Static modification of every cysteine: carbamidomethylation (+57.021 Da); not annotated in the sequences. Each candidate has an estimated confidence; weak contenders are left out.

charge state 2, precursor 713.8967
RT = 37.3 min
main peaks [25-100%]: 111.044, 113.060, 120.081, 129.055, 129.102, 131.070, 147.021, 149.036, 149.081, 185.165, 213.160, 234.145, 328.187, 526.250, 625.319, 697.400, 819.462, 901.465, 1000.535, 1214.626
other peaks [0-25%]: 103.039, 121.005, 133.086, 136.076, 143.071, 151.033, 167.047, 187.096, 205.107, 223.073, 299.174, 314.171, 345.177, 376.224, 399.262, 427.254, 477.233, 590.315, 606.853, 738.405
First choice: VLDVVYLVYESK - 99%
Chemical formula: C68H107N13O20; Share of listed intensity explained: 46%; Cleavages seen: 8 of 11; Taxon: Homo sapiens; Precursor neutral mass: 1425.779 Da; Order taken from the database: V1-L2, Y9-E10, S11-K12
Interpreted peaks:
| m/z | ion |
|---|---|
| 328.19 | b3 |
| 185.17 | a2 |
| 901.47 | y7 |
| 526.25 | y4 |
| 1000.54 | y8 |
| 213.16 | b2 |
| 129.10 | y1-H2O |
| 1214.63 | y10 |
| 625.32 | y5 |
| 234.15 | y2 |
| 136.08 | immonium Y |
| 738.41 | y6 |
| 376.22 | internal VYL |
| 427.25 | b4 |
| 399.26 | a4 |
| 314.17 | internal DVV |
| 477.23 | internal DVVY |
| 345.18 | y3-H2O |

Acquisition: Taxonomy: Homo sapiens. Recorded for this sample: material: high density lipoprotein (HDL) particles; clinical group: chronic heart failure, NYHA class IIIb; fraction: SCX salt step 500 mM; method: 2D SCX/RP LC-MS/MS, Q Exactive. Method used for fragmentation: HCD.